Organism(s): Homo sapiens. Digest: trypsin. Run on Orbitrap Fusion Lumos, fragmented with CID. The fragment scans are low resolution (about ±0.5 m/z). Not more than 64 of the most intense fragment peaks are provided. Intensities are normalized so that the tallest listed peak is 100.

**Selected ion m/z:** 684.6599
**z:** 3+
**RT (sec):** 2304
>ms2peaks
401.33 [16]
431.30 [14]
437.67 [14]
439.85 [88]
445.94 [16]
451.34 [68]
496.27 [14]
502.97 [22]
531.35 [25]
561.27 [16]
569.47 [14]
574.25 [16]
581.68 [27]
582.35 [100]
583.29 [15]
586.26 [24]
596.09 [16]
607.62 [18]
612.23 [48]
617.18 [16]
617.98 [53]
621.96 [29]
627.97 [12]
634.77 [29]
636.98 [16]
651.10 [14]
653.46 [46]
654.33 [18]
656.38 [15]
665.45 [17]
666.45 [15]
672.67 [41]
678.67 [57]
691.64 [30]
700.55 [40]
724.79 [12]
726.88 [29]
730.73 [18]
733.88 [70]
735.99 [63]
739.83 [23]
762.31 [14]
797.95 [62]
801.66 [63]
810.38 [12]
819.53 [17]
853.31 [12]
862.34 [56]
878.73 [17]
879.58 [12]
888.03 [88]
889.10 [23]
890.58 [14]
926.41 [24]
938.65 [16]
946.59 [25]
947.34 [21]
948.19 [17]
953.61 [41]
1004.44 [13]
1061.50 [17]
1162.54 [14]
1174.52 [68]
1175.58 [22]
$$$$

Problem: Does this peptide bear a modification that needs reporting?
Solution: Yes. On the peptide: methylthio (MMTS) blocking on C12 and a TMTpro tag on K17.

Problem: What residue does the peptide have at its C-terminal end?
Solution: K, lysine.

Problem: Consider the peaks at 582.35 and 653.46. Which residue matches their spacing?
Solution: Difference 71.11, in line with alanine (A) (residue mass 71.04).

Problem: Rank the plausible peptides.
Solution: SLQEGATGGHSC[Methylthio]PQAMK[TMTpro]
Confidence in the match: 99%
Competing matches: none

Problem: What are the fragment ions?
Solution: 451.34 = y1 | 582.35 = y2 | 653.46 = y3 | 439.85 = y5++ | 733.88 = y11++ | 797.95 = y13++ | 862.34 = y14++ | 926.41 = y15++ | 586.26 = b6 | 401.33 = b9++ | 1174.52 = b12 | 700.55 = b14++ | 735.99 = b15++ | 801.66 = b16++ | 726.88 = b15-H2O++ | 678.67 = prec-H2O+++ | 583.29 = y2 13C | 654.33 = y3 13C | 1175.58 = b12 13C

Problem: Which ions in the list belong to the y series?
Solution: y1, y2, y3, y5, y11, y13, y14 and y15.